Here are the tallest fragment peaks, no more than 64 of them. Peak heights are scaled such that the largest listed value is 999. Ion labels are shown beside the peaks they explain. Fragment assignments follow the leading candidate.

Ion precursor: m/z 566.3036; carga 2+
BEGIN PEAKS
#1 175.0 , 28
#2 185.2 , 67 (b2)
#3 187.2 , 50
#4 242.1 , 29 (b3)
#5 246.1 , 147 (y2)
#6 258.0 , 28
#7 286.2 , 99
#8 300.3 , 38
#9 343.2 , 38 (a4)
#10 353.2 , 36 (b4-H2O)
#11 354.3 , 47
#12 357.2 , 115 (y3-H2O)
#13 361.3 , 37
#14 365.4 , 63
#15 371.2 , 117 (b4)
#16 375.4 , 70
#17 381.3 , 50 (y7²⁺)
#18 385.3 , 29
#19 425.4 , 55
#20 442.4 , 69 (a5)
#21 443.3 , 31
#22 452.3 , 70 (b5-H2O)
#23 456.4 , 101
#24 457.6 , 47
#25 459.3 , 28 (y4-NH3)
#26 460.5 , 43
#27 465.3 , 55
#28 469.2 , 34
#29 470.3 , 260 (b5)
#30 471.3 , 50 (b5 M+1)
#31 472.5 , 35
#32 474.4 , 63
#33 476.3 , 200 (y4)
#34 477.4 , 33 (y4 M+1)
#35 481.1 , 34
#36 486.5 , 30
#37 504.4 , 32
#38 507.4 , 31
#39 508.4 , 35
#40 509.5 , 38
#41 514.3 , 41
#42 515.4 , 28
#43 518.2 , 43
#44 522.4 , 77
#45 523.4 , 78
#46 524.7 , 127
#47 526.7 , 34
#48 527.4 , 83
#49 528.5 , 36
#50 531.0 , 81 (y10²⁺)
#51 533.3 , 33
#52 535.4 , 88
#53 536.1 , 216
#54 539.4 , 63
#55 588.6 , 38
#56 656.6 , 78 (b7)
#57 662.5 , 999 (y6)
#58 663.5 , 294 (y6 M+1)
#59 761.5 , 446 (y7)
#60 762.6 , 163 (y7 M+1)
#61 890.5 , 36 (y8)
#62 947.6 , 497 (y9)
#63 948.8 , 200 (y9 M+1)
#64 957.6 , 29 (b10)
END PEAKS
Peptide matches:
1. AIGEVVSTEAR: 98%
Formula: C47H82N14O18; Calculated monoisotopic mass: 1130.5932 Da; Matched intensity: 66%; Cleavages seen: 8 of 10; Precursor neutral mass: 1130.593 Da

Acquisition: Species listed for the study: Triticum aestivum and [Pennisetum] glaucum subsp. monodii. Sample conditions: extract: total protein, SDS-PAGE pre-fractionated, in-gel tryptic digest. The proteins were cleaved with trypsin. Acquisition: CID on LTQ Orbitrap Elite. The fragment scans are low resolution (about ±0.5 m/z).